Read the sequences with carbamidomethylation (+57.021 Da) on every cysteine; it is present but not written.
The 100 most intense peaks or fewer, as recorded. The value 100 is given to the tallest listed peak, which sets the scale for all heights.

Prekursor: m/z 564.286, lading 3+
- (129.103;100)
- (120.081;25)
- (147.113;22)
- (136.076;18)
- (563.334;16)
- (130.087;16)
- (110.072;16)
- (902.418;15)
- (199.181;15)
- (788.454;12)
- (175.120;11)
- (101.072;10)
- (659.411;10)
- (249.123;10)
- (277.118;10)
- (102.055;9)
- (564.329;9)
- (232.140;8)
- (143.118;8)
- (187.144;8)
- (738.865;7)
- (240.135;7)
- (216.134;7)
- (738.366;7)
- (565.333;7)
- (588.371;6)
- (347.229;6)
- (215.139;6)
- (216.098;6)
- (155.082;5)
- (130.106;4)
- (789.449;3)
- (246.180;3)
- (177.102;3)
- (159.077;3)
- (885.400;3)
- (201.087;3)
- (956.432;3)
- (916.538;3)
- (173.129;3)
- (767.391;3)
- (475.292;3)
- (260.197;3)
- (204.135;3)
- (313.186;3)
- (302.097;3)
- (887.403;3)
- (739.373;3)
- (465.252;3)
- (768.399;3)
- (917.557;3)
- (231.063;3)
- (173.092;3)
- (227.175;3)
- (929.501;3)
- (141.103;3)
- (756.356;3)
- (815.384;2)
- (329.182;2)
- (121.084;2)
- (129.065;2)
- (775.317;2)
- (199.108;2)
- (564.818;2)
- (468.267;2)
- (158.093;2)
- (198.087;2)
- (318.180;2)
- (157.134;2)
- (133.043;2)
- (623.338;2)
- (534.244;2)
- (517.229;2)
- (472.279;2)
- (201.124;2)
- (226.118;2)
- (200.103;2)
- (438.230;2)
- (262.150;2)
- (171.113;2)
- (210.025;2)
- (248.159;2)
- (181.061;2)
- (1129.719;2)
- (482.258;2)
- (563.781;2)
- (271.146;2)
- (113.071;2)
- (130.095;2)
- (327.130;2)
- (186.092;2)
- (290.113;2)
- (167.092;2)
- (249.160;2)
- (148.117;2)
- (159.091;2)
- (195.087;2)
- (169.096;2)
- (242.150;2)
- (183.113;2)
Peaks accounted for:
| m/z | ion |
|---|---|
| 101.072 | Imm-Q |
| 102.055 | Imm-E |
| 129.103 | y1-H2O |
| 130.087 | y1-NH3 |
| 130.106 | y1-H2O iso1 |
| 147.113 | y1 |
| 148.117 | y1 iso1 |
| 199.108 | b2-NH3 |
| 216.134 | b2 |
| 260.197 | y2 |
| 302.097 | int(DDA) |
| 313.186 | int(AIQ) |
| 329.182 | int(KEA) |
| 347.229 | y3 |
| 475.292 | y4 |
| 517.229 | b5 |
| 588.371 | y5 |
| 623.338 | y11++ |
| 659.411 | y6 |
| 738.366 | y13++ |
| 738.865 | y13++ iso1 |
| 739.373 | y13++ iso2 |
| 775.317 | b7 |
| 788.454 | y7 |
| 885.400 | b8-H2O |
| 916.538 | y8 |
Best candidate: SKDDAEEKEAIQSLK
Estimated probability: 0.99
Elemental formula: C70H119N19O29
Monoisotopic mass: 1689.8421 Da
Bonds covered: 11 of 14
Residues the ladder does not order: S1-K2

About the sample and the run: Digestion: trypsin. Instrument: Q Exactive HF; fragmentation: HCD.